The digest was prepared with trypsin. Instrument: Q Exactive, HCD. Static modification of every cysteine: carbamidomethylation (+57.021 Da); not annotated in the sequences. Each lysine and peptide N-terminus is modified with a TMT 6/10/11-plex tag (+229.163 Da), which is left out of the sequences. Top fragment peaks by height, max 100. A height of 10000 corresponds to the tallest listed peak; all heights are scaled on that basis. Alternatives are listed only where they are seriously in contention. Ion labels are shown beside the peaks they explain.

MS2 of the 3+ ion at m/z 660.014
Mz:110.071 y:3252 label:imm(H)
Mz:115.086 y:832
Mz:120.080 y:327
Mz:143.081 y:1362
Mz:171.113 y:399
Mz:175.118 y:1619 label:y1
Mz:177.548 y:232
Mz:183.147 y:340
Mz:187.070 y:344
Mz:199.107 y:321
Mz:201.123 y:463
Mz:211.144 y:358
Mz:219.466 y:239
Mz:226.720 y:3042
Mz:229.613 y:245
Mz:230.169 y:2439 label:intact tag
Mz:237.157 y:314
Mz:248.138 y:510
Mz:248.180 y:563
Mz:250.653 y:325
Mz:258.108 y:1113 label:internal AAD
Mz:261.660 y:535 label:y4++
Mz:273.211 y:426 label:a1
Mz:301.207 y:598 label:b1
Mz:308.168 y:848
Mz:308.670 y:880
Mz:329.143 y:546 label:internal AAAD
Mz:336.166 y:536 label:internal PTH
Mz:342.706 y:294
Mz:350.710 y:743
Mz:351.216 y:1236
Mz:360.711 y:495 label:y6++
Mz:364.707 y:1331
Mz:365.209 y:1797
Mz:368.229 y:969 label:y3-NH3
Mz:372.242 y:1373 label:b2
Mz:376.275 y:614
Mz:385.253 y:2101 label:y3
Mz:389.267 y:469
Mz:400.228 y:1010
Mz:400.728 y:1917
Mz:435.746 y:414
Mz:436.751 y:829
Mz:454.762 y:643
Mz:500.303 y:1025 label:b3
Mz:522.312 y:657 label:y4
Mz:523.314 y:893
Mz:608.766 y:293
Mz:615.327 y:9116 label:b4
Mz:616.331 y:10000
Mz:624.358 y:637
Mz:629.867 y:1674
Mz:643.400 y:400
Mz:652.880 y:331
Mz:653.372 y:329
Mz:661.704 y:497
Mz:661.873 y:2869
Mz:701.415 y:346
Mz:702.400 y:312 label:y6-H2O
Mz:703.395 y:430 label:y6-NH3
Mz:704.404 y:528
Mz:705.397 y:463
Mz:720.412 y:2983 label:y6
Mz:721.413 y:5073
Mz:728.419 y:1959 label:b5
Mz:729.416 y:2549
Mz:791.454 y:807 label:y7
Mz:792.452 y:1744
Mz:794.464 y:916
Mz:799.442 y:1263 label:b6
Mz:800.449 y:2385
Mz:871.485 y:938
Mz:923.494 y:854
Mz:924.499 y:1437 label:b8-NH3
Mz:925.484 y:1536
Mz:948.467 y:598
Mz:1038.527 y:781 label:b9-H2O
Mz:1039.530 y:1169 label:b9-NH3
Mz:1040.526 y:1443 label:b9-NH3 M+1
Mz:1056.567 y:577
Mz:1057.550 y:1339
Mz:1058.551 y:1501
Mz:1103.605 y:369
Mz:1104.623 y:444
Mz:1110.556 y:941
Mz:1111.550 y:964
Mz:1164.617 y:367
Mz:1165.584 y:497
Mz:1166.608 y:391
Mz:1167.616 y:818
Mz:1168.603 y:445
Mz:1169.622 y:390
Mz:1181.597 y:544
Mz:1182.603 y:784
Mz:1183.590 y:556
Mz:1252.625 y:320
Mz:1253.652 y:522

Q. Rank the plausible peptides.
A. AAQDIAAADMAPTHPIR, high

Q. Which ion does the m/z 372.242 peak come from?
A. The ion b2 accounts for m/z 372.242: the first 2 residues (AA), charge 1+.

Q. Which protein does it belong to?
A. 14-3-3-like protein G-BOX factor 14 lambda (GRF6, P48349), residues 160 to 176.

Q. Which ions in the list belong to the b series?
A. b1, b2, b3, b4, b5 and b6.